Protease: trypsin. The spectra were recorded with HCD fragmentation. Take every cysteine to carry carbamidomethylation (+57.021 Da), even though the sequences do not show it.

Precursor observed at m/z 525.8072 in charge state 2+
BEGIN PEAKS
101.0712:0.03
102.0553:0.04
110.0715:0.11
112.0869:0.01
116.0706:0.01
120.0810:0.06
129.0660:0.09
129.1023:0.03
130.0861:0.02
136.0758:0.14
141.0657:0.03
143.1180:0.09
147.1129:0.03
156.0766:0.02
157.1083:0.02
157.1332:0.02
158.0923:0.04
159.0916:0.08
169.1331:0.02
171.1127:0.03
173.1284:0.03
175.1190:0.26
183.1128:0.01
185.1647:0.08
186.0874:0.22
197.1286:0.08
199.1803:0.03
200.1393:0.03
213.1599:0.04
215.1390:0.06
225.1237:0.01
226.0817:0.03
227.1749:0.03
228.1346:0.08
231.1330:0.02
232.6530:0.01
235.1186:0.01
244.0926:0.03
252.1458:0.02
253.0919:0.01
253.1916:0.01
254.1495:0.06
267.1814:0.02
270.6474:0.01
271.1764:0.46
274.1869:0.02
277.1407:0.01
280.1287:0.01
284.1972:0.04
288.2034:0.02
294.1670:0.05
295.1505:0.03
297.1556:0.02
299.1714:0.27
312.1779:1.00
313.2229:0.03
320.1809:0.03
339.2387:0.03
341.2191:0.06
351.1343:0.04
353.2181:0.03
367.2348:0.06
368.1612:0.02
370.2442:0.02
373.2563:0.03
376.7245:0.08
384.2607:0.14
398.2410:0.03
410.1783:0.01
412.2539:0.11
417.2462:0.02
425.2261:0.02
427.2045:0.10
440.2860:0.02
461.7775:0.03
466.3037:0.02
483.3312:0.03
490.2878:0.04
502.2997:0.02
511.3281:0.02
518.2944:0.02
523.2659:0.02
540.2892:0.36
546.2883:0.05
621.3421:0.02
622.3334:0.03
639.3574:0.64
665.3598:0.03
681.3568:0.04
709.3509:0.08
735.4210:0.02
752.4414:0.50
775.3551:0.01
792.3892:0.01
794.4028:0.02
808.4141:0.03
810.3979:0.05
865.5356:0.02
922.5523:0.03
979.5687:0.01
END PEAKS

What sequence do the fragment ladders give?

The neutral mass of the precursor (m/z 525.8072, 2+) is 1049.600 Da.

From the C-terminus, the y series, with water plus one proton (19.018) as its origin:
y1 175.1190: +156.1012 = R
y2 312.1779: +137.0589 = H
y3 427.2045: +115.0266 = D
y4 540.2892: +113.0847 = L/I
y5 639.3574: +99.0682 = V
y6 752.4414: +113.0840 = L/I
y8 922.5523: +170.1109 = a gap that may be A + V, or G + L/I (this step gives no order)
y9 979.5687: +57.0164 = G
Between the last y ion and the whole peptide (MH+): 71.04 = A

b ladder, starting at 1.007 for a proton, read from the N-terminus:
b? 129.0660: +128.0587 = a gap that may be Q, or A + G (this step gives no order)
b? 186.0874: +57.0214 = G
b? 299.1714: +113.0840 = L/I
b? 412.2539: +113.0825 = L/I
b? 511.3281: +99.0742 = V

Answer: the peptide is AGGLLVIDHR, with calculated mass 1049.598 Da. These steps cannot tell L from I.

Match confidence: 0.99
Peak labels: 101.0712 a2; 110.0715 Imm-H; 112.0869 Imm-R-NH3; 129.0660 b2; 143.1180 GL-CO internal; 157.1083 y1-H2O; 158.0923 a3; 171.1127 GL internal; 175.1190 y1; 185.1647 LV-CO internal; 186.0874 b3; 199.1803 LL-CO internal; 213.1599 LV internal; 227.1749 LL internal; 228.1346 GGL internal; 253.0919 DH internal; 271.1764 a4; 284.1972 GLL internal; 294.1670 y2-H2O; 295.1505 y2-NH3; 299.1714 b4; 312.1779 y2; 320.1809 y5^2+; 341.2191 GGLL internal; 376.7245 y6^2+; 384.2607 a5; 410.1783 y3-NH3; 412.2539 b5; 427.2045 y3; 461.7775 y8^2+; 483.3312 a6; 490.2878 y9^2+; 511.3281 b6; 523.2659 y4-NH3; 540.2892 y4; 621.3421 y5-H2O; 622.3334 y5-NH3; 639.3574 y5; 735.4210 y6-NH3; 752.4414 y6; 922.5523 y8; 979.5687 y9